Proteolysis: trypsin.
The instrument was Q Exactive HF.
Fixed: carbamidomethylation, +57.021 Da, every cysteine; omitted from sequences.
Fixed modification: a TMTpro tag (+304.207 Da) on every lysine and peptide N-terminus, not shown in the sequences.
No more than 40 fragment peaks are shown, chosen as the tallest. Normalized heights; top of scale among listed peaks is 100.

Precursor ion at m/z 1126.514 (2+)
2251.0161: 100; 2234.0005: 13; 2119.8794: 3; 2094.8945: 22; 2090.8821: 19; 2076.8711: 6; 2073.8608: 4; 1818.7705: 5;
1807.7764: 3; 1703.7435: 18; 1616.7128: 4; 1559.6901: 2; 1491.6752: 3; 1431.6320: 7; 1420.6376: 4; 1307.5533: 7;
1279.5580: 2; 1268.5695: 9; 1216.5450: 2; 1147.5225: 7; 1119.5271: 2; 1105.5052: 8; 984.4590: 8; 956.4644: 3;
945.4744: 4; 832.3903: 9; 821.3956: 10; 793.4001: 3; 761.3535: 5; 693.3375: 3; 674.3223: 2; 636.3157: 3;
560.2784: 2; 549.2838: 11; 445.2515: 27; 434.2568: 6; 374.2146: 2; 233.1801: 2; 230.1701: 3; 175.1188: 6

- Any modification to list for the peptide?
  None to report.

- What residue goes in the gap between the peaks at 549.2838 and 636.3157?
  Spacing 87.0319 -> serine (S), residue mass 87.0320.

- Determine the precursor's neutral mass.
  The neutral mass is 2251.013 Da, from (m/z − 1.00728) × 2.

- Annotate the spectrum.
  175.1188	y_1 +R
374.2146	y_4 +GAA
445.2515	y_5 +A
560.2784	y_6 +D
674.3223	y_7 +N
761.3535	y_8 +S
832.3903	y_9 +A
945.4744	y_10 +I
1105.5052	y_11 +C
1268.5695	y_12 +Y
1431.6320	y_13 +Y
1559.6901	y_14 +Q
1616.7128	y_15 +G
1703.7435	y_16 +S
1818.7705	y_17 +D
434.2568	b_1 +E
549.2838	b_2 +D
636.3157	b_3 +S
693.3375	b_4 +G
821.3956	b_5 +Q
984.4590	b_6 +Y
1147.5225	b_7 +Y
1307.5533	b_8 +C
1420.6376	b_9 +I
1491.6752	b_10 +A
1807.7764	b_13 +SND
793.4001	a_5
956.4644	a_6
1119.5271	a_7
1279.5580	a_8

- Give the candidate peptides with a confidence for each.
  EDSGQYYCIASNDAGAAR 99%